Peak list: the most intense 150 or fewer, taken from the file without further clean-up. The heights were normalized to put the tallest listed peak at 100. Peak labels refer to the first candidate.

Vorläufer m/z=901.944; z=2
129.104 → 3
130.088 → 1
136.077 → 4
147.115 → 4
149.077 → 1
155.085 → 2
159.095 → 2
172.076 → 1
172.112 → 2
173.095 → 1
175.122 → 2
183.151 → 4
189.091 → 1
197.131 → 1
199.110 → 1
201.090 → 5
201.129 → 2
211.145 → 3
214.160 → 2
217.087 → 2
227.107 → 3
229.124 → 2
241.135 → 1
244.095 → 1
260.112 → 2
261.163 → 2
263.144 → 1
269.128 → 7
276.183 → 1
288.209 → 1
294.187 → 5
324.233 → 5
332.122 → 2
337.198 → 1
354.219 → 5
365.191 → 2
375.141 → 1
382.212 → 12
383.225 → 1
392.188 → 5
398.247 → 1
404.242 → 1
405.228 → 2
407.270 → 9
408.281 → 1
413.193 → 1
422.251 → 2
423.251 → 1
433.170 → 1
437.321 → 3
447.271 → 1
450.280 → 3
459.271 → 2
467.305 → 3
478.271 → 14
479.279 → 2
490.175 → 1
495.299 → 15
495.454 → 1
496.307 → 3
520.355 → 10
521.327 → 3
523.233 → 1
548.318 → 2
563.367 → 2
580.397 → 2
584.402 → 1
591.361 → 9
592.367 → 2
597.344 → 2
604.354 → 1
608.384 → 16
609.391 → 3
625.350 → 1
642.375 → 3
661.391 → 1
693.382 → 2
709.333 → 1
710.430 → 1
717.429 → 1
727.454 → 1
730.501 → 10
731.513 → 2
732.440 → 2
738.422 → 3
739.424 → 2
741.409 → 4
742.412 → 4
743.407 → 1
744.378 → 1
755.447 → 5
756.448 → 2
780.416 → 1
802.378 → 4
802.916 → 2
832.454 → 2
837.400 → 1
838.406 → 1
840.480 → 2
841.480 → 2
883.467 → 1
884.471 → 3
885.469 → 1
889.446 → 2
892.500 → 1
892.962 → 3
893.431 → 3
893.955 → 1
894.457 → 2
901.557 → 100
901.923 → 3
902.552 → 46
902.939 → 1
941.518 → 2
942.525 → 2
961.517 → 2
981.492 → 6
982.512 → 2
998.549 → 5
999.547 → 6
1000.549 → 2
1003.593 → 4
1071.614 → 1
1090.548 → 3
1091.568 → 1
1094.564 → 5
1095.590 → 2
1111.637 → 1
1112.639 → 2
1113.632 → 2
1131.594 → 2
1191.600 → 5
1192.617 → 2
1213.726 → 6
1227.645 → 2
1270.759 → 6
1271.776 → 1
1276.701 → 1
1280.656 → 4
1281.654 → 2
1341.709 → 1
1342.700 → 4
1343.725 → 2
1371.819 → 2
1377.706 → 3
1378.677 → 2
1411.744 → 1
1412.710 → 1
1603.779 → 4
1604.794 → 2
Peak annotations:
129.104	y(1)-H2O
130.088	y(1)-NH3
136.077	Y immonium
147.115	y(1)
159.095	W immonium
201.129	a(2)
229.124	b(2)
392.188	b(3)
523.233	b(4)
693.382	y(7)
780.416	y(8)
893.431	p-NH3 2+
894.457	y(9)
981.492	y(10)
1094.564	y(11)
1280.656	y(12)
1281.654	y(12) iso1
Match: DLYMWLSNSPHGPSAK
Confidence: very likely
Modified residues: none
Molecular formula: C81H119N21O24S
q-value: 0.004
Protein: Ribosome biogenesis protein BRX1 homolog (BRIX1, Q8TDN6)
Protein positions: 125-140
Termini: one end was not made by the enzyme
Stretches of unproven order: D1-L2, P10-A15

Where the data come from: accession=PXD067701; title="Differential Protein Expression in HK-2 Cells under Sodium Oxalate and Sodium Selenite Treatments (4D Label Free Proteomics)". The sample is from Homo sapiens. Enzyme: trypsin. The instrument was Q Exactive, and the fragmentation method was HCD.